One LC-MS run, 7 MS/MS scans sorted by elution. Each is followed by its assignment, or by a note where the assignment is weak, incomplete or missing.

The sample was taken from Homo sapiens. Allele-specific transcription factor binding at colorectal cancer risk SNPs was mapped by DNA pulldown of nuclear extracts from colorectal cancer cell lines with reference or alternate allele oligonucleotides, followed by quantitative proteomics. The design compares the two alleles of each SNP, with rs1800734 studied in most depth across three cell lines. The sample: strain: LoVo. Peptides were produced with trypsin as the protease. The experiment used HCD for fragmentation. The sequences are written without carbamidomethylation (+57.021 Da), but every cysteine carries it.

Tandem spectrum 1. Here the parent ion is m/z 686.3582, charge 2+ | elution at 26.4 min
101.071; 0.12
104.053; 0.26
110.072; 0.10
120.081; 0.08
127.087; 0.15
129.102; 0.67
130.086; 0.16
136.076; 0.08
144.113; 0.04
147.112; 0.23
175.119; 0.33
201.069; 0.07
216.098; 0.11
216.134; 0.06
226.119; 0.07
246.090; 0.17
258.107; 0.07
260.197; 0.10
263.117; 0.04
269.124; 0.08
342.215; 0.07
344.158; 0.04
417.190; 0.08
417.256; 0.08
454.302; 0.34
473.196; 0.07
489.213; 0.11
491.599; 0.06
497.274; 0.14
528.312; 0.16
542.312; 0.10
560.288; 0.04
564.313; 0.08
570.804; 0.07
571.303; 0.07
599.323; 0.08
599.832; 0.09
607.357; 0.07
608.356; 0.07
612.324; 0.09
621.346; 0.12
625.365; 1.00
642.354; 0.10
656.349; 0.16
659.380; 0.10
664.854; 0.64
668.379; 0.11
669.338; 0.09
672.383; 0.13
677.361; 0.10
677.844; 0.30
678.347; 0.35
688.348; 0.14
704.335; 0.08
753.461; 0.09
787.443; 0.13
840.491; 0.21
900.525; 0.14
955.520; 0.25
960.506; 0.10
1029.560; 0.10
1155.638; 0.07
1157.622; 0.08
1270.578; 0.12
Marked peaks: 147.112 is y1 | 260.197 is y2 | 528.312 is y5 | 625.365 is y6 | 753.461 is y7 | 840.491 is y8 | 955.520 is y9 | 542.312 is y10^2 | 417.190 is b3 | 129.102 is y1-18 | 130.086 is y1-17 | 677.844 is prec-17^2 | 269.124 is int(PGN) | 104.053 is M immonium | 678.347 is prec-17^2 13C
Peptide call: [Carbamyl]-MNKDSKPPGNLK
ID confidence: 99%
Mods: carbamylation on the N-terminus
Protein: DNA-dependent protein kinase catalytic subunit (PRKDC, P78527)
Organism: Homo sapiens

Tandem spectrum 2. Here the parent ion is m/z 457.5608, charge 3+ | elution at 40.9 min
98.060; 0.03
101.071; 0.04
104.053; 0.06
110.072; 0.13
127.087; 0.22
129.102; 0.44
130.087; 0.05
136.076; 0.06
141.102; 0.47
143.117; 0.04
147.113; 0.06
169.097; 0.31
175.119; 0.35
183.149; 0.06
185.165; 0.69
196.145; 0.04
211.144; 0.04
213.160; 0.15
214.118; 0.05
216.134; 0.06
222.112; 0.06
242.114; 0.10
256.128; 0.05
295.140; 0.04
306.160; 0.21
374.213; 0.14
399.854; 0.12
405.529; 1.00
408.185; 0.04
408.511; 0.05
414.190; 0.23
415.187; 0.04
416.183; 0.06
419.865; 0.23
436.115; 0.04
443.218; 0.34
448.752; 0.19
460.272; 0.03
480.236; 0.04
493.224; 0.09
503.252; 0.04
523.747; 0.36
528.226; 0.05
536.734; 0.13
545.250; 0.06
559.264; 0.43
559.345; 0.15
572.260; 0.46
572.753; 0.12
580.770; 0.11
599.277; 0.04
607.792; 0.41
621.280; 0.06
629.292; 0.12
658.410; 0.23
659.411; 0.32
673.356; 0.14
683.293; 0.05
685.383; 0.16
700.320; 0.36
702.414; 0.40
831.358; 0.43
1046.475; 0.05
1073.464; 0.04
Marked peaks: 175.119 is y1 | 306.160 is y2 | 443.218 is y3 | 222.112 is y3^2 | 572.260 is y4 | 700.320 is y5 | 831.358 is y6 | 416.183 is y6^2 | 523.747 is y8^2 | 559.264 is y9^2 | 607.792 is y10^2 | 405.529 is y10^3 | 683.293 is y5-17 | 599.277 is y10-17^2 | 129.102 is a1 | 256.128 is int(PAS) | 101.071 is Q immonium | 104.053 is M immonium | 110.072 is H immonium
Peptide call: [Carbamyl]-IPASKMQEHMR
ID confidence: 99%
Mods: carbamylation on the N-terminus
Protein: Splicing factor 3A subunit 1 (SF3A1, Q15459)
Organism: Homo sapiens

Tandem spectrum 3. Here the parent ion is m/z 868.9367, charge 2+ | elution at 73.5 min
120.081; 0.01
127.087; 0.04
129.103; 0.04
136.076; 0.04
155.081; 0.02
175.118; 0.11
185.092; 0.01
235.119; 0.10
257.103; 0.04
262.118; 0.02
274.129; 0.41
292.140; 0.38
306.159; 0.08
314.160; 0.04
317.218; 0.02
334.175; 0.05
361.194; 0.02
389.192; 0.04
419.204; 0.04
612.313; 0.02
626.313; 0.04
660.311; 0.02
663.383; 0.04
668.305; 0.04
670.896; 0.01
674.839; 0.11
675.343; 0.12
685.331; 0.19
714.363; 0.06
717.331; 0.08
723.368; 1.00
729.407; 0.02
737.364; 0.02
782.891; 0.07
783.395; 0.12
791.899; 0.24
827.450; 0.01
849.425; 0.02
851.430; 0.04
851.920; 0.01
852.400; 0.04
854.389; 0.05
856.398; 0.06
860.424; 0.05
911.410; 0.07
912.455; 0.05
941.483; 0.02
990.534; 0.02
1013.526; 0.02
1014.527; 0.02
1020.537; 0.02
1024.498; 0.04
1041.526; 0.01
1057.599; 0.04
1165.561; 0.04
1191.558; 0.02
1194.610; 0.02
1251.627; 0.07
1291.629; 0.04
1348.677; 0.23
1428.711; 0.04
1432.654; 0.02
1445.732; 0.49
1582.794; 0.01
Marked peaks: 175.118 is y1 | 306.159 is y2 | 660.311 is y5 | 717.331 is y6 | 854.389 is y7 | 911.410 is y8 | 1024.498 is y9 | 1194.610 is y11 | 1251.627 is y12 | 626.313 is y12^2 | 1348.677 is y13 | 674.839 is y13^2 | 1445.732 is y14 | 723.368 is y14^2 | 1582.794 is y15 | 791.899 is y15^2 | 155.081 is b2 | 292.140 is b3 | 389.192 is b4 | 1020.537 is b11 | 1428.711 is y14-17 | 714.363 is y14-18^2 | 782.891 is y15-18^2 | 274.129 is b3-18 | 127.087 is a2 | 860.424 is prec-17^2 | 235.119 is int(PH) | 675.343 is y13^2 13C | 783.395 is y15-18^2 13C
Peptide call: GPHPPGGLLGHGPQEMR
ID confidence: 99%
Mods: none
Protein: pre-mRNA 3' end processing protein WDR33 (WDR33, Q9C0J8)
Organism: Homo sapiens

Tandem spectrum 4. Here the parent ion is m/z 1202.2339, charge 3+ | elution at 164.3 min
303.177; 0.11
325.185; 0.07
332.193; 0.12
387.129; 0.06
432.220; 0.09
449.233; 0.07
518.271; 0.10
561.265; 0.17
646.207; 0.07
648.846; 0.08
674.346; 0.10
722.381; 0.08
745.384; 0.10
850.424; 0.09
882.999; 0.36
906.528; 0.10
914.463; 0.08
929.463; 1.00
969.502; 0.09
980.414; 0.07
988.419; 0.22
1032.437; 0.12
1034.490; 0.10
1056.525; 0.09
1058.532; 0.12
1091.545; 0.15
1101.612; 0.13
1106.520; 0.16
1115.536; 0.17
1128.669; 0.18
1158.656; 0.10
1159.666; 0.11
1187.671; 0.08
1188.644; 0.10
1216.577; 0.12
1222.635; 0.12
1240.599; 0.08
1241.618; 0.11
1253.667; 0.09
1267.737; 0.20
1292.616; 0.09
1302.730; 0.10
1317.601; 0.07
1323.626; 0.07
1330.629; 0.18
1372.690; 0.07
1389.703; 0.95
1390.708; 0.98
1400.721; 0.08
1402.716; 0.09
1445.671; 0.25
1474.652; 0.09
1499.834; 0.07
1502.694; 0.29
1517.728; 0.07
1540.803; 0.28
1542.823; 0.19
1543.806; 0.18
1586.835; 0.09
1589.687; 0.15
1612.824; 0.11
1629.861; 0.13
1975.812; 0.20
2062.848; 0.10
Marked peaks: 303.177 is y2 | 432.220 is y3 | 561.265 is y4 | 674.346 is y5 | 745.384 is y6 | 929.463 is y8 | 1058.532 is y9 | 1115.536 is y10 | 1216.577 is y11 | 1330.629 is y12 | 1445.671 is y13 | 1502.694 is y14 | 1589.687 is y15 | 1975.812 is y18 | 988.419 is y18^2 | 2062.848 is y19 | 648.846 is b14^2 | 722.381 is b15^2 | 1542.823 is b16 | 1629.861 is b17 | 1612.824 is b17-17 | 325.185 is int(PGAV)
Peptide call: [Carbamyl]-KSATVKPGAVGAGEFVSPCESGDNTGEPSALEEQR
ID confidence: 99%
Mods: carbamylation on the N-terminus
Protein: TP53-binding protein 1 (TP53BP1, Q12888)
Organism: Homo sapiens

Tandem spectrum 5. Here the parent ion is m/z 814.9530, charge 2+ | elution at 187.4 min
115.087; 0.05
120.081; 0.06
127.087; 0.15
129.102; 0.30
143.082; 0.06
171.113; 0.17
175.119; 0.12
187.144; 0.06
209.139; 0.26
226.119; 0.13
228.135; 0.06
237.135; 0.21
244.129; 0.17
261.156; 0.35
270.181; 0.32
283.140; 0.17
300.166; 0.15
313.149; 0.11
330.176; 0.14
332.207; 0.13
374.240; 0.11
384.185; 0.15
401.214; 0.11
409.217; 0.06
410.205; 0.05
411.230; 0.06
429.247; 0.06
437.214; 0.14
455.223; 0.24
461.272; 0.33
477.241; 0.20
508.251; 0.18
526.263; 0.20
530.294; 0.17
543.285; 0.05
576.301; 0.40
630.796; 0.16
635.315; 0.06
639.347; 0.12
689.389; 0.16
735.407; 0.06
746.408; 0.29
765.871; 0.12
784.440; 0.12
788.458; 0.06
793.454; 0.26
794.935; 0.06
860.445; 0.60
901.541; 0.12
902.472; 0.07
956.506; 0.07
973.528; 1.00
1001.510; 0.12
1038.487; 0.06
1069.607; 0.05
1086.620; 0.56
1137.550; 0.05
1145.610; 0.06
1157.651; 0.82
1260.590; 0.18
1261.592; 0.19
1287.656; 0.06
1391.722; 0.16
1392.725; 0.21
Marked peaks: 261.156 is y2 | 374.240 is y3 | 461.272 is y4 | 576.301 is y5 | 689.389 is y6 | 746.408 is y7 | 860.445 is y8 | 973.528 is y9 | 1086.620 is y10 | 1157.651 is y11 | 143.082 is b2 | 244.129 is b3 | 543.285 is b6 | 129.102 is y1-18 | 956.506 is y9-17 | 735.407 is y14-17^2 | 226.119 is b3-18 | 283.140 is b4-18 | 455.223 is b5-17 | 526.263 is b6-17 | 639.347 is b7-17 | 115.087 is a2 | 171.113 is int(GI) | 228.135 is int(LN) | 300.166 is int(GK[Carbamyl]A) | 330.176 is int(TGK[Carbamyl]) | 401.214 is int(ATGK[Carbamyl])
Peptide call: AATGK[Carbamyl]AILNGIDSINK
ID confidence: 95%
Mods: carbamylation on K5
Protein: Structural maintenance of chromosomes protein 3 (SMC3, Q9UQE7)
Organism: Homo sapiens

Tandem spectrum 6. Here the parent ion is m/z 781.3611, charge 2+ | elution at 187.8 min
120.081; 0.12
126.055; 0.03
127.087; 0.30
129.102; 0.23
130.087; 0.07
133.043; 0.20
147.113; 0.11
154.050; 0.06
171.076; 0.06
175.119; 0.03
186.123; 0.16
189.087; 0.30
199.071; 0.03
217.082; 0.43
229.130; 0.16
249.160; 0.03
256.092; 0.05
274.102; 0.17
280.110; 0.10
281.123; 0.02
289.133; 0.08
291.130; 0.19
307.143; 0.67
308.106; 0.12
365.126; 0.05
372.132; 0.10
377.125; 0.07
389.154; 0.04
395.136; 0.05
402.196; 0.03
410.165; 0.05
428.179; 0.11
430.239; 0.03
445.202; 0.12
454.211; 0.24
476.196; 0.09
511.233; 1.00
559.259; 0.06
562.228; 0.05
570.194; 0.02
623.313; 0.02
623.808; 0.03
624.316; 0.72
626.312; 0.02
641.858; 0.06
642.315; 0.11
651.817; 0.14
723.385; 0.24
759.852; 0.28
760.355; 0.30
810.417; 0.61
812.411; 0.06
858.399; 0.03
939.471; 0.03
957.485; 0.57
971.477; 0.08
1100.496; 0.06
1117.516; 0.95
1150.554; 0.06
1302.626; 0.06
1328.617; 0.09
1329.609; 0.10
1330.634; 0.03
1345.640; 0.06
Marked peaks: 147.113 is y1 | 307.143 is y2 | 454.211 is y3 | 511.233 is y4 | 624.316 is y5 | 723.385 is y6 | 810.417 is y7 | 957.485 is y8 | 1117.516 is y9 | 559.259 is y9^2 | 1345.640 is y11 | 217.082 is b2 | 274.102 is b3 | 445.202 is b4 | 129.102 is y1-18 | 130.087 is y1-17 | 289.133 is y2-18 | 939.471 is y8-18 | 1100.496 is y9-17 | 1328.617 is y11-17 | 199.071 is b2-18 | 256.092 is b3-18 | 428.179 is b4-17 | 189.087 is a2 | 229.130 is int(GK[Carbamyl]) | 280.110 is int(CF-28) | 308.106 is int(CF) | 365.126 is int(GFC) | 377.125 is int(CFS-18) | 395.136 is int(CFS) | 120.081 is F immonium | 133.043 is C(cam) immonium | 1329.609 is y11-17 13C
Peptide call: SEGK[Carbamyl]CFSVLGFCK
ID confidence: 95%
Mods: carbamylation on K4
Protein: X-ray repair cross-complementing protein 5 (XRCC5, P13010)
Organism: Homo sapiens

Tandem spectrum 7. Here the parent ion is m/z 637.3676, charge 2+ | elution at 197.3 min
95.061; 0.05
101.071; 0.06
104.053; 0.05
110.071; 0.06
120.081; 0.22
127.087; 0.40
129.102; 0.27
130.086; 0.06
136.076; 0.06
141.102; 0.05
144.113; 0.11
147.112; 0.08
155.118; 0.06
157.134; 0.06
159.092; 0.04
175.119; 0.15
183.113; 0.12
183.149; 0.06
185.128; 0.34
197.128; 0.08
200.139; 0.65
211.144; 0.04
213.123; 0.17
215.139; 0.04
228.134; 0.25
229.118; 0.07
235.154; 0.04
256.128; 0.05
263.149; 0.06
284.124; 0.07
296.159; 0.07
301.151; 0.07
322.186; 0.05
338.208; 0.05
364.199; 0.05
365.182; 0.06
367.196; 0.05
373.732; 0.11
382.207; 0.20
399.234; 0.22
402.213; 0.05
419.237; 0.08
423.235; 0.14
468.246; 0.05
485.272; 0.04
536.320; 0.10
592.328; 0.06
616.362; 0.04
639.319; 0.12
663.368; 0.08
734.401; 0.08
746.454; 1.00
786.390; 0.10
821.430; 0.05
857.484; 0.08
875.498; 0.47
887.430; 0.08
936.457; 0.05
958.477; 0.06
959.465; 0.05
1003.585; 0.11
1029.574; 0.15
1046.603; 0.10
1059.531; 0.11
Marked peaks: 175.119 is y1 | 322.186 is y2 | 423.235 is y3 | 536.320 is y4 | 746.454 is y6 | 373.732 is y6^2 | 875.498 is y7 | 1003.585 is y8 | 399.234 is b3 | 857.484 is y7-18 | 382.207 is b3-17 | 120.081 is F immonium
Peptide call: [Carbamyl]-NLKEPLLTFR
ID confidence: 75%
Close rivals: NLK[Carbamyl]EPLLTFR 20%
Protein: Rac GTPase-activating protein 1 (RACGAP1, Q9H0H5)
Organism: Homo sapiens